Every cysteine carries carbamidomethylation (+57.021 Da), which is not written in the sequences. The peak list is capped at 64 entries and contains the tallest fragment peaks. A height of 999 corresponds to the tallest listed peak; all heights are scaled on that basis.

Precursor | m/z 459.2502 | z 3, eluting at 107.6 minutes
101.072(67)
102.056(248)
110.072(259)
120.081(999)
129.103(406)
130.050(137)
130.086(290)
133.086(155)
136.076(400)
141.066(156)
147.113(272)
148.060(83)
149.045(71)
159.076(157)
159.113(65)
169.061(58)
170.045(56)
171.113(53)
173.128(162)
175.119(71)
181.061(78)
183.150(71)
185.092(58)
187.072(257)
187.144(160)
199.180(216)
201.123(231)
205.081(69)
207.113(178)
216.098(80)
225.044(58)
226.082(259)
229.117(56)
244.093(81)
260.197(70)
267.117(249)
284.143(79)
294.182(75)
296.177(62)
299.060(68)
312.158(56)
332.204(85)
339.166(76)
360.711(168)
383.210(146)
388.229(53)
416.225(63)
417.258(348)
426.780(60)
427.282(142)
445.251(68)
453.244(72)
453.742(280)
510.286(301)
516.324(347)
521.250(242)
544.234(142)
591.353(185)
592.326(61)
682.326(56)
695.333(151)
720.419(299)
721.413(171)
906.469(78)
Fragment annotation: a1 (101.072) | imm. E (102.056) | imm. F (120.081) | y1-H2O (129.103) | y1-NH3 (130.086) | y1 (147.113) | int. GE-CO (159.076) | int. GE-H2O (169.061) | int. LG (171.113) | int. GE (187.072) | int. DI-CO (201.123) | a2 (216.098) | b2-H2O (226.082) | int. DI (229.117) | b2 (244.093) | y5++ (332.204) | b3-H2O (339.166) | y6++ (360.711) | y7-H2O++ (416.225) | y3 (417.258) | parent-H2O+++ (453.244) | y8++ (453.742) | y9++ (510.286) | y4 (516.324) | b7-H2O (695.333) | y6 (720.419) | y8 (906.469)
Match: QDILGEGFVNRK
Match probability: 99%
Alternatives: none
Mods: none; Monoisotopic mass: 1374.7256 Da; Precursor error: +2.3 ppm; Share of listed intensity explained: 56%; Bond coverage: 8 of 11; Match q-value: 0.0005; Precursor neutral mass: 1374.729 Da

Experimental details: Digested with trypsin.